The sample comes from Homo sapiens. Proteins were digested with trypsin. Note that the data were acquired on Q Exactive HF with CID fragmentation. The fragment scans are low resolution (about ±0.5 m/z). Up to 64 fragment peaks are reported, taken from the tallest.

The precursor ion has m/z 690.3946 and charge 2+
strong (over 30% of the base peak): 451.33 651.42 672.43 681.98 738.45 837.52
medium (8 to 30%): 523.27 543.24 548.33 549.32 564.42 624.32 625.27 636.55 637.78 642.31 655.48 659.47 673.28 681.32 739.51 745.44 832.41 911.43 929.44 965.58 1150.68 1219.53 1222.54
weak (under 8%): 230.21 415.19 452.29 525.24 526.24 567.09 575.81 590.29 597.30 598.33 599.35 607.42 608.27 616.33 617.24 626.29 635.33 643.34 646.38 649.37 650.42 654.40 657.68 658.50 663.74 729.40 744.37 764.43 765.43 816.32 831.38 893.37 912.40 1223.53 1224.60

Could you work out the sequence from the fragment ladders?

Precursor m/z = 690.3946, charge = 2+, neutral mass = 1378.775 Da.

y-ion ladder, read starting at the C-terminus, from H2O plus a proton (19.018):
y1 451.33: +432.31 = K(+304.21)
y2 564.42: +113.09 = L/I
y3 651.42: +87.00 = S
y4 738.45: +87.03 = S
y5 837.52: +99.07 = V
y6 965.58: +128.06 = Q
y8 1150.68: +185.10 = maybe A + N, or G + Q; order not shown
Delta mass, final y ion to intact peptide (MH+): 229.10 = maybe D + N, or Q + T; order not shown

Reading from the N-terminal end, the b series starts at a proton (1.007):
b2 230.21: +229.20 = maybe D + N, or Q + T; order not shown
b4 415.19: +184.98 = maybe A + N, or G + Q; order not shown
b5 543.24: +128.05 = Q
b6 642.31: +99.07 = V
b7 729.40: +87.09 = S
b8 816.32: +86.92 = S
b9 929.44: +113.12 = L/I
MH+ - H2O - last b ion: 432.33 = K(+304.21)

From these steps alone: [229.20][184.98]QVSSLK[TMTpro]. Read L as L or I.

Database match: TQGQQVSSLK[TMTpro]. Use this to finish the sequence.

229.20 Da is TQ, whose residues add up to 229.106.
184.98 Da is GQ, whose residues add up to 185.080.
Calculated mass 1378.774 Da; observed 1378.775 Da.

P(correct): 99%
Marked peaks: 230.21 [b2] | 415.19 [b4] | 451.33 [y1] | 452.29 [y1 iso1] | 525.24 [b5-H2O] | 543.24 [b5] | 564.42 [y2] | 575.81 [y8 2+] | 624.32 [b6-H2O] | 625.27 [b6-NH3] | 626.29 [b6-NH3 iso1] | 642.31 [b6] | 643.34 [b6 iso1] | 651.42 [y3] | 681.32 [precursor-H2O 2+] | 729.40 [b7] | 738.45 [y4] | 739.51 [y4 iso1] | 816.32 [b8] | 837.52 [y5] | 911.43 [b9-H2O] | 929.44 [b9] | 965.58 [y6] | 1150.68 [y8]